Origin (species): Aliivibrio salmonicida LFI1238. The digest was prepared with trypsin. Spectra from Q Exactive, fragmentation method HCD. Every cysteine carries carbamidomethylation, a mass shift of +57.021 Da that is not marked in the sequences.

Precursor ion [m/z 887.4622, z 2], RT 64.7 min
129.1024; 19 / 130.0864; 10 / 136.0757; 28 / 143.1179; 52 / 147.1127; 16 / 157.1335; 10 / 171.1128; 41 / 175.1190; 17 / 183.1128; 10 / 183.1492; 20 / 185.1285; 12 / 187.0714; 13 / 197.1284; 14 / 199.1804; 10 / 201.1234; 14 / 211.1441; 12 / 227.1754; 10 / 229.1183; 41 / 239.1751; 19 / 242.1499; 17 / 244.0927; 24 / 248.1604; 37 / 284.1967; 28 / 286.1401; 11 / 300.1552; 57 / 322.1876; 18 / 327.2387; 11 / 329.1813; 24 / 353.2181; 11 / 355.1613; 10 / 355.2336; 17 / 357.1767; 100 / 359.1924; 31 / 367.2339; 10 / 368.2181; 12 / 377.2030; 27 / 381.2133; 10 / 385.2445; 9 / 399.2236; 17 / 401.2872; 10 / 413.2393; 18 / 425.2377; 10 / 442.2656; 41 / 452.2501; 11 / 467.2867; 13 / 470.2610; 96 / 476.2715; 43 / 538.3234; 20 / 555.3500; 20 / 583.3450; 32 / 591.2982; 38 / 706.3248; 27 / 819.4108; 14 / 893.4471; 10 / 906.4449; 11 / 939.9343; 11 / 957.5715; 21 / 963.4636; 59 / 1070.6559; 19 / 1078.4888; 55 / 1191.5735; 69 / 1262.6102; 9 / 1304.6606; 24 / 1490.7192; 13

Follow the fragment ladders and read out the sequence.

Given a precursor m/z of 887.4622 and a charge of 2+, the neutral mass equals 1772.910 Da.

Stepping through the y ions from the C-terminus, beginning from water plus a proton (19.018):
y1 147.1127: +128.0949 = K
y2 248.1604: +101.0477 = T
y3 377.2030: +129.0426 = E
y4 476.2715: +99.0685 = V
y5 591.2982: +115.0267 = possibly D
y6 706.3248: +115.0266 = D
y7 819.4108: +113.0860 = L/I
y8 906.4449: +87.0341 = S
y9 963.4636: +57.0187 = G
y10 1078.4888: +115.0252 = D
y11 1191.5735: +113.0847 = L/I
y12 1304.6606: +113.0871 = L/I
y14 1490.7192: +186.0586 = tentatively A + D, or E + G, order unknown
What is left from the last y ion to MH+: 283.20 = residues not identified by this step

The b series is read from the N-terminus and starts from a proton (1.007):
b2 171.1128: +170.1055 = tentatively A + V, or G + L/I, order unknown
b3 284.1967: +113.0839 = L/I
b4 399.2236: +115.0269 = D
b5 470.2610: +71.0374 = A
b6 583.3450: +113.0840 = L/I

That gives [170.1055]LDALLDGSLD[115.0267]VETK; these steps do not settle the rest. L = Leu or Ile.

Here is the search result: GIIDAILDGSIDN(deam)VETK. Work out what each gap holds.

GI accounts for the 170.1055 gap (calc. 170.106).
N(deam) accounts for the 115.0267 gap (calc. 115.027).
The whole peptide comes to 1772.904 Da, against 1772.910 measured.

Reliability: very strong, 99%
Fragment assignments: y1-H2O at 129.1024; y1-NH3 at 130.0864; a2 at 143.1179; y1 at 147.1127; internal-AI-CO at 157.1335; b2 at 171.1128; internal-SI-H2O at 183.1128; internal-AI at 185.1285; internal-DA at 187.0714; internal-II-CO at 199.1804; internal-SI at 201.1234; internal-II at 227.1754; internal-ID at 229.1183; y2 at 248.1604; b3 at 284.1967; internal-LDG at 286.1401; internal-IDA at 300.1552; y3-H2O at 359.1924; y3 at 377.2030; b4-H2O at 381.2133; b4 at 399.2236; internal-IIDA at 413.2393; a5 at 442.2656; b5-H2O at 452.2501; b5 at 470.2610; y4 at 476.2715; a6 at 555.3500; b6 at 583.3450; y5 at 591.2982; y6 at 706.3248; y7 at 819.4108; y8 at 906.4449; y9 at 963.4636; y10 at 1078.4888; y11 at 1191.5735; y12 at 1304.6606; y14 at 1490.7192